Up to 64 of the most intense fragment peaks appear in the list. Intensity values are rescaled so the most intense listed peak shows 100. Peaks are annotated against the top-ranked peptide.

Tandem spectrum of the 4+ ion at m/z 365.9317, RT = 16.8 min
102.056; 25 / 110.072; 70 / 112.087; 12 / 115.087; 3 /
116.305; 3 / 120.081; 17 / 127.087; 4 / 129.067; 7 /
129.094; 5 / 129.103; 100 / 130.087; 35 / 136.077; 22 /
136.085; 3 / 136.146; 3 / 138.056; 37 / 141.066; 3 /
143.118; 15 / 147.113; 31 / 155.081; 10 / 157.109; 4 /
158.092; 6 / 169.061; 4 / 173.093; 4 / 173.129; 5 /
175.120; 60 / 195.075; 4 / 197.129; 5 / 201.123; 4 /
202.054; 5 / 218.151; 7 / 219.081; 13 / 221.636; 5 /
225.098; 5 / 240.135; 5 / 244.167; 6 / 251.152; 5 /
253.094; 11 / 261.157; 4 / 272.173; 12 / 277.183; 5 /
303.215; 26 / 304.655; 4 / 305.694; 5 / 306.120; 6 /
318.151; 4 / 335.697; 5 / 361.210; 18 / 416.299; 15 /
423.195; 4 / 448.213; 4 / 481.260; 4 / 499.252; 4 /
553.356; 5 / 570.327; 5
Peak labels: [(175.12, "y1"), (303.22, "y2"), (416.30, "y3"), (553.36, "y4"), (277.18, "y4^2"), (305.69, "y5^2"), (219.08, "b2"), (318.15, "b3"), (157.11, "y1-18"), (158.09, "y1-17"), (361.21, "y6-17^2"), (499.25, "y8-17^2"), (155.08, "b2-64"), (102.06, "imm(E)"), (110.07, "imm(H)"), (112.09, "imm(R-17)")]
Ranked matches:
- AM[Oxidation]VEEM[Oxidation]QGHLKR 99%
PTMs: oxidation on M2 and oxidation on M6
Elemental formula: C59H101N19O20S2
Explained intensity: 41%
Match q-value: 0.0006
From protein: Transducin beta-like protein 2 (TBL2, Q9Y4P3)
Protein positions: 407-418
Species: Homo sapiens
Measured neutral mass: 1459.698 Da
Residues the ladder does not order: A1-M2, E4-Q7

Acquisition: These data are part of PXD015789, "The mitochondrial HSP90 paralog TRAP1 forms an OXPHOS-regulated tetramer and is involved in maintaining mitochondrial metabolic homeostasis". The biological source of the sample is Homo sapiens. Experimental condition: strain: HEK293T; material: mitochondrial lysate pull-down; treatment: bait: TRAP1 E115A/R402A (low ATPase). Proteins were subjected to digestion with trypsin. Fragment spectra were generated by HCD and measured on Q Exactive.